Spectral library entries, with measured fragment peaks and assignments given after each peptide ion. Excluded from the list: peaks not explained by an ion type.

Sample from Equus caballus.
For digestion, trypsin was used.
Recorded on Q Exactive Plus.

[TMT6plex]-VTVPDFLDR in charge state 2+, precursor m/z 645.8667
(112.087,5) imm(R-NH3);
(120.081,50) imm(F);
(158.092,9) y(1)-NH3+;
(175.119,60) y(1)+;
(230.170,100) whole tag;
(273.120,9) y(2)-NH3+;
(301.242,18) a(1)+;
(312.155,7) int VPD;
(329.237,21) b(1)+;
(430.285,20) b(2)+;
(501.358,8) a(3)+;
(529.356,19) b(3)+;
(550.298,36) y(4)+;
(741.432,25) b(5)+;
(762.369,8) y(6)+;
(888.492,5) b(6)+;
(962.488,11) y(8)+
Conf.: near certain

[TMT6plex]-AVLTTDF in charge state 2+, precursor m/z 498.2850
(120.081,100) imm(F);
(166.086,24) y(1)+;
(230.170,74) whole tag;
(273.211,6) a(1)+;
(281.114,5) y(2)+;
(301.207,17) b(1)+;
(372.280,6) a(2)+;
(400.274,33) b(2)+;
(513.360,20) b(3)+;
(596.391,8) b(4)-H2O+;
(614.404,5) b(4)+;
(830.471,7) b(6)+
Conf.: near certain

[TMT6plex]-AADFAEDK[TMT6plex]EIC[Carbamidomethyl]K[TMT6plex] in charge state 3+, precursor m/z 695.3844
(102.055,5) imm(E);
(120.081,8) imm(F);
(133.043,9) imm(C(cam));
(230.170,100) whole tag;
(273.212,8) a(1)+;
(301.208,10) b(1)+;
(344.252,7) a(2)+;
(376.276,18) y(1)+;
(487.269,15) b(3)+;
(536.306,6) y(2)+;
(568.350,12) y(5)++;
(705.370,6) b(5)+;
(718.376,7) b(9)++;
(799.437,7) y(9)++;
(1232.697,8) y(6)-H2O+
Conf.: near certain

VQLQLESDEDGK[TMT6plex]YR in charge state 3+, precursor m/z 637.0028
(101.071,8) imm(Q);
(102.055,7) imm(E);
(136.076,6) imm(Y);
(175.119,15) y(1)+;
(211.107,13) b(2)-NH3+;
(228.134,31) b(2)+;
(230.170,100) whole tag;
(376.734,22) y(4)++;
(498.768,11) y(6)++;
(599.795,9) y(8)++;
(664.319,16) y(9)++;
(720.860,18) y(10)++;
(752.462,6) y(4)+;
(776.381,12) y(11)-NH3++;
(784.891,10) y(11)++;
(841.430,27) y(12)++
Conf.: near certain